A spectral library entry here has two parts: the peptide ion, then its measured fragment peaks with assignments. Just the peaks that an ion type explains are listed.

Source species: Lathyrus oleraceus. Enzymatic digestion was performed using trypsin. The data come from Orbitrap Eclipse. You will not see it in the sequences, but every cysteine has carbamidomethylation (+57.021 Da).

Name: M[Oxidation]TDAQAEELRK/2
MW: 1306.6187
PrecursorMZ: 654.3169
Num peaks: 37
129.10 35 y1-H2O
185.09 53 b2-CH4SO
221.10 188 a2
231.08 61 b2-H2O
249.09 416 b2
300.12 73 b3-CH4SO
303.21 98 y2
346.11 69 b3-H2O
364.12 260 b3
371.16 83 b4-CH4SO
416.30 202 y3
417.14 57 b4-H2O
428.73 60 y7-NH3(2+)
435.16 185 b4
472.76 145 y8(2+)
530.28 133 y9(2+)
545.20 36 b5-H2O
545.34 235 y4
563.21 68 b5
571.80 145 y10-H2O(2+)
580.80 87 y10(2+)
622.32 799 p-CH4SO(2+)
634.25 41 b6
645.31 324 p-H2O(2+)
656.37 34 y5-H2O
674.38 428 y5
745.42 999 y6
855.47 88 y7-H2O
856.45 133 y7-NH3
873.48 599 y7
927.49 47 y8-NH3
944.52 621 y8
1041.54 43 y9-H2O
1042.51 82 y9-NH3
1059.54 690 y9
1142.58 39 y10-H2O
1160.59 150 y10
Confidence: almost certain

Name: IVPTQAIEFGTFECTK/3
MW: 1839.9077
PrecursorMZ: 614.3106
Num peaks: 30
120.08 999 imm(F)
129.10 278 y1-H2O
130.09 131 y1-NH3
147.11 138 y1
185.16 912 a2
213.16 260 b2
215.14 185 int(IE-CO)
243.13 145 int(IE)
248.16 126 y2
309.16 269 int(PTQ-H2O)
327.17 360 int(PTQ)
398.21 745 int(PTQA)
408.19 356 y3
412.69 120 y7-H2O(2+)
511.29 361 int(PTQAI)
519.23 107 y4-H2O
537.24 331 y4
610.36 210 b6
640.33 363 int(PTQAIE)
684.31 479 y5
785.36 288 y6
806.36 200 y14-NH3(2+)
824.37 253 y7-H2O
842.38 721 y7
971.44 195 y8-H2O
989.45 447 y8
1100.48 237 y9-H2O
1118.49 288 y9
1231.57 104 y10
1232.58 141 y10 iso1
Confidence: almost certain

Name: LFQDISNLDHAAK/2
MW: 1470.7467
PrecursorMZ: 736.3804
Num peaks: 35
101.07 105 imm(Q)
120.08 478 imm(F)
129.10 151 y1-H2O
130.09 79 y1-NH3
147.11 142 y1
201.12 81 y2-NH3
218.15 104 y2
233.16 681 a2
244.09 219 int(QD)
261.16 214 b2
276.13 116 int(FQ)
289.19 78 y3
357.18 83 int(QDI)
389.22 100 b3
391.16 184 int(FQD)
426.25 345 y4
504.25 268 b4
541.27 176 y5
597.30 302 y11-H2O(2+)
597.79 227 y11-NH3(2+)
606.30 181 y11(2+)
654.36 101 y6
679.84 177 y12(2+)
704.36 215 b6
727.37 71 p-H2O(2+)
751.37 60 y7-NH3
768.40 217 y7
837.42 84 y8-H2O
855.43 999 y8
968.52 364 y9
1066.51 60 y10-NH3
1083.54 715 y10
1193.59 59 y11-H2O
1194.57 256 y11-NH3
1211.60 323 y11
Confidence: almost certain